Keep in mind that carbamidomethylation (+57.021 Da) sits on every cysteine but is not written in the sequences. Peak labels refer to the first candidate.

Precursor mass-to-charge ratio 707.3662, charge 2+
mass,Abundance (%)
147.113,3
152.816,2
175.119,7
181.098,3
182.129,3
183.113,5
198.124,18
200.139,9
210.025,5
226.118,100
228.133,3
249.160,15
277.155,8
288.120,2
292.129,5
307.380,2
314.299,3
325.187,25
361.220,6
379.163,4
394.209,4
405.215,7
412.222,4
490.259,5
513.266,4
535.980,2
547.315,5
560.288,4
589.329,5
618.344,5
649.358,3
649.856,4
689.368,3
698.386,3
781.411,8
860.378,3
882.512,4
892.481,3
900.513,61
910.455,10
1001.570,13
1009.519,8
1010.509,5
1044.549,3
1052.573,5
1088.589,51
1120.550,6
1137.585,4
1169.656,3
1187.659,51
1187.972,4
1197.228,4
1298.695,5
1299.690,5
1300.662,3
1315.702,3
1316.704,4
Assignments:
147.113  y1
547.315  y5
618.344  y6
781.411  y7
910.455  y8
1009.519  y9
1137.585  y10
1300.662  y11
277.155  b2
405.215  b3
1120.550  y10-NH3
560.288  y10-H2O(2+)
249.160  a2
Best candidate: LYQVEYASEAIK
Posterior probability: 0.99
PTMs: none; Calculated monoisotopic mass: 1412.7187 Da; Explained intensity: 16%; Bond coverage: 8 of 11; Residues the ladder does not order: S8-I11

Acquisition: The sample: organism: Plasmodium falciparum. Digestion enzyme: trypsin. For these spectra the fragmentation method was HCD.